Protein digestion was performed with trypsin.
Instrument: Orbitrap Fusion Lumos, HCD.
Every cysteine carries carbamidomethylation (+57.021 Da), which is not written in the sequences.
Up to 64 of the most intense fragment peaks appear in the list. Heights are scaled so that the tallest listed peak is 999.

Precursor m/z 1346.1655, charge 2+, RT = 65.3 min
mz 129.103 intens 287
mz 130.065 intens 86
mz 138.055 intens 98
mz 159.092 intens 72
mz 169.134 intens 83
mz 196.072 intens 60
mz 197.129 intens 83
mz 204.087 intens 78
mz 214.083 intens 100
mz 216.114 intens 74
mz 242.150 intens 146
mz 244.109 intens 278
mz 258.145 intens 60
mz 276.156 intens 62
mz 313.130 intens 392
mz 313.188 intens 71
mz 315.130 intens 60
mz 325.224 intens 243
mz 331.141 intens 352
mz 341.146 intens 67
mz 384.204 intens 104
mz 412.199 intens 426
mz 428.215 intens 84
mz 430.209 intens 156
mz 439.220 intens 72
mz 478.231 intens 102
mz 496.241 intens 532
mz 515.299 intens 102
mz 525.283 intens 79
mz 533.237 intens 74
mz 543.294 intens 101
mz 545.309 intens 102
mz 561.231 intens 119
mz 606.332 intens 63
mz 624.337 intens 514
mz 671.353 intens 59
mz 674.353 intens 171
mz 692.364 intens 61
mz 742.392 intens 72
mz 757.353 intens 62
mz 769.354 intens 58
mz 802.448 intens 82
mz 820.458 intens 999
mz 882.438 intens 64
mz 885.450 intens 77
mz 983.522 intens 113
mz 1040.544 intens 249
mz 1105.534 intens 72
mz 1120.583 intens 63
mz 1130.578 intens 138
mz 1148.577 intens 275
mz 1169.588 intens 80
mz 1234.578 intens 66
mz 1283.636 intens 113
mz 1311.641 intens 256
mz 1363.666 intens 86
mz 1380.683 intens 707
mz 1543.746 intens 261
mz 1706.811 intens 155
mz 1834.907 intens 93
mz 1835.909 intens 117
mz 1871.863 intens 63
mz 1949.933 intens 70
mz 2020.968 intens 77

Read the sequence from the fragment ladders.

The precursor's neutral mass is 2690.316 Da, given m/z 1346.1655 and charge 2+.

Series: y; read from: C-terminus; start: water plus a proton (19.018):
y2 276.156: +257.138 = possibly E + K, or R + T (order not shown)
y3 439.220: +163.064 = Y
y4 496.241: +57.021 = G
y5 624.337: +128.096 = K
y7 820.458: +196.121 = possibly P + V (order not shown)
y8 983.522: +163.064 = Y
y9 1040.544: +57.022 = G
y10 1169.588: +129.044 = E
y11 1283.636: +114.048 = N
y12 1380.683: +97.047 = P
y13 1543.746: +163.063 = Y
y14 1706.811: +163.065 = Y
y15 1834.907: +128.096 = K
y16 1949.933: +115.026 = D
y17 2020.968: +71.035 = A
MH+ - last y ion: 670.36 = a gap, left open

Reading the b ions from the N-terminus, with a proton (1.007) as the start:
b2 244.109: +243.102 = possibly D + Q, or E + N, or G + W (order not shown)
b3 331.141: +87.032 = S
b4 430.209: +99.068 = V
b5 543.294: +113.085 = L/I
b6 671.353: +128.059 = Q
b7 742.392: +71.039 = A
b(n) 1148.577: +406.185 = a gap, left open
b(n) 1311.641: +163.064 = Y
b(n) 1871.863: +560.222 = a gap, left open

Putting the steps together: {243.102}SVLQADKYYPNEGY{196.121}KGY{257.138}. This is not a full sequence. Leu and Ile weigh the same, so both are written L.

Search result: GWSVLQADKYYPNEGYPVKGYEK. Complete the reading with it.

- GW: calculated 243.101, observed 243.102
- PV: calculated 196.121, observed 196.121
- EK: calculated 257.138, observed 257.138
Its calculated mass is 2690.302 Da, and the precursor gives 2690.316.

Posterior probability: 99%
Peaks accounted for:
y2 +EK	276.156
y3 +Y	439.220
y4 +G	496.241
y5 +K	624.337
y7 +PV	820.458
y8 +Y	983.522
y9 +G	1040.544
y10 +E	1169.588
y11 +N	1283.636
y12 +P	1380.683
y13 +Y	1543.746
y14 +Y	1706.811
y15 +K	1834.907
y16 +D	1949.933
y17 +A	2020.968
b2 +GW	244.109
b3 +S	331.141
b4 +V	430.209
b5 +L	543.294
b6 +Q	671.353
b7 +A	742.392
b10 +DKY	1148.577
b11 +Y	1311.641
b16	1871.863
y1-H2O	129.103
y2-H2O	258.145
y4-H2O	478.231
y5-H2O	606.332
y7-H2O	802.448
y12-NH3	1363.666
b3-H2O	313.130
b4-H2O	412.199
b5-H2O	525.283
a2	216.114
a5	515.299
a10	1120.583
int. PV-CO	169.134
int. PV	197.129
int. LQ	242.150
int. LQA	313.188
int. QAD	315.130
int. PVK	325.224
int. PNE	341.146
int. LQAD	428.215
int. PVKGY	545.309
int. PNEGY	561.231
int. PVKGYE	674.353
immonium W	159.092
y15 iso1	1835.909